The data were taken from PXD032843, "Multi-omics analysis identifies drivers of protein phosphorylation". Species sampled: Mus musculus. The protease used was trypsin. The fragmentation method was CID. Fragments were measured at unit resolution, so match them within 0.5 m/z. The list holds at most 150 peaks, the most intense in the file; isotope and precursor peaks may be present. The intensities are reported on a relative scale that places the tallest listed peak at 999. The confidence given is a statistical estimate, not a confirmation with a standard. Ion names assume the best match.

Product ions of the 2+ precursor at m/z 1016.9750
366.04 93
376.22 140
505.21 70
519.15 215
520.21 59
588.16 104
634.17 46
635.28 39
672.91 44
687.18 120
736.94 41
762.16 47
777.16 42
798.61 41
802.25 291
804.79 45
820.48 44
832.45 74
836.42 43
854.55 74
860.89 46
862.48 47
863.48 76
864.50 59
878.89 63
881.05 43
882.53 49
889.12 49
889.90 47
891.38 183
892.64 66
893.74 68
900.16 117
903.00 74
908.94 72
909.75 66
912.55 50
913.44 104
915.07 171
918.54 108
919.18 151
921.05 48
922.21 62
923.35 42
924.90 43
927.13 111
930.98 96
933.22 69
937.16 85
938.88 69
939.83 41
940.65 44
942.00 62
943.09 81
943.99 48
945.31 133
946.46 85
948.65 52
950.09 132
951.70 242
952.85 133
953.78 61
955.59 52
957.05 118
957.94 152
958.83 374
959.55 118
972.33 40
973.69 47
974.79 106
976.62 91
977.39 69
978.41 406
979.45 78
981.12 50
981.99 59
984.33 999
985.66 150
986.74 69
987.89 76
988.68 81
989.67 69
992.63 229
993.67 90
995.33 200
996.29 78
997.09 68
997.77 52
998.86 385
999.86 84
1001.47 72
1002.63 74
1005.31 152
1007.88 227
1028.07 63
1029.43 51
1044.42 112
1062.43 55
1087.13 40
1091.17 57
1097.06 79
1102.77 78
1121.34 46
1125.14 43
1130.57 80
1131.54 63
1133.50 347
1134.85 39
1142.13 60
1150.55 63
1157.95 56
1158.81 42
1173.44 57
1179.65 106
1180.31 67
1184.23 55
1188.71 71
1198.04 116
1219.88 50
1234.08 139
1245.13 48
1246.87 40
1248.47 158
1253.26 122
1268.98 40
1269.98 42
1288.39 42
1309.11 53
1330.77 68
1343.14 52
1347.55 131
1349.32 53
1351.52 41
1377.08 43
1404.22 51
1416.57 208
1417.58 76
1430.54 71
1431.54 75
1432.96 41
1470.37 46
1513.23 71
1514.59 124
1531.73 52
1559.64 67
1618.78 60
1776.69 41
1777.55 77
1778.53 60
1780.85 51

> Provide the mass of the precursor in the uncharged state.
In daltons, 2031.935, from (m/z − 1.00728) × 2.

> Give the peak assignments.
376.22	y1+ +K[TMT6plex]
505.21	y2+ +E
891.38	y5+ +EQE
1133.50	y7+ +IE
1248.47	y8+ +D
1347.55	y9+ +V
1514.59	y10+ +S[Phospho]
519.15	b3+ +[TMT6plex]-SSD
900.16	b6+ +S[Phospho]VD
1416.57	y10-H3PO4+
1531.73	y11-H3PO4+
1618.78	y12-H3PO4+
588.16	b4-H3PO4+
687.18	b5-H3PO4+
802.25	b6-H3PO4+
995.33	b7-H2O+
1044.42	b8-H3PO4+
1173.44	b9-H3PO4+
1430.54	b11-H3PO4+
1559.64	b12-H3PO4+
1007.88	precursor-H2O++
520.21	b3+ M+1
996.29	b7-H2O+ M+1
1417.58	y10-H3PO4+ M+1
1431.54	b11-H3PO4+ M+1

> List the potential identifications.
#1 [TMT6plex]-SSDS[Phospho]VDIEEQEEK[TMT6plex]	90%
#2 [TMT6plex]-S[Phospho]SDSVDIEEQEEK[TMT6plex]	5%
The doubt is over which residue is modified.

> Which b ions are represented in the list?
b3 and b6.

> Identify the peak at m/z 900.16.
m/z 900.16 corresponds to b6+, i.e. the first 6 residues (SSDSVD), charge 1+.

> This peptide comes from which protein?
Telomere-associated protein RIF1 (Rif1, Q6PR54), residues 1562 to 1574.

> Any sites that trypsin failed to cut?
Zero.